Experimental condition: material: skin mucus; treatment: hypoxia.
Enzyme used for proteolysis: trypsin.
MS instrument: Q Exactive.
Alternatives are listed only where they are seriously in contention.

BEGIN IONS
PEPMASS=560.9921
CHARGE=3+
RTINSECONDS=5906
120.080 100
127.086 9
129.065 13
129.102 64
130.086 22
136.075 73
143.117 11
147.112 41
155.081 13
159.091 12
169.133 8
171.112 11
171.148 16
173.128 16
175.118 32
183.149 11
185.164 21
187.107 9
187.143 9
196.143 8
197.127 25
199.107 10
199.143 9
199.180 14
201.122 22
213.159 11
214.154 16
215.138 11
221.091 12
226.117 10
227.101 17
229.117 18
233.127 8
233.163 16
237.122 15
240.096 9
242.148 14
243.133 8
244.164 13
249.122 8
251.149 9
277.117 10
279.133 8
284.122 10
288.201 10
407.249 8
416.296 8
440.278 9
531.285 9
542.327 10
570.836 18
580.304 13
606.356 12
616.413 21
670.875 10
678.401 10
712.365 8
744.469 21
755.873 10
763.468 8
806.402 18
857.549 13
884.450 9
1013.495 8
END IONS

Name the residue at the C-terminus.
K (lysine).

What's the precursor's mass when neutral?
Subtract 1.00728 from the m/z and multiply the result by 3: 1679.954 Da.

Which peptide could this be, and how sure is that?
QLVEAGPELQSILRK
Probability: 0.99

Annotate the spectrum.
129.102 y1-H2O | 130.086 y1-NH3 | 147.112 y1 | 214.154 a2 | 226.117 int AGP | 242.148 b2 | 284.122 int GPE | 416.296 y3 | 542.327 y9 2+ | 570.836 y10 2+ | 580.304 b6-H2O | 606.356 y11 2+ | 616.413 y5 | 670.875 y12 2+ | 744.469 y6 | 806.402 b8-H2O | 857.549 y7

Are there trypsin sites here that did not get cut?
Number missed: 1, directly after R14.

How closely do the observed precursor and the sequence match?
Since the calculated m/z is 560.9929, the error works out to -1.5 ppm.

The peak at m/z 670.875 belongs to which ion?
m/z 670.875 corresponds to y12 2+, i.e. the last 12 residues (EAGPELQSILRK), charge 2+.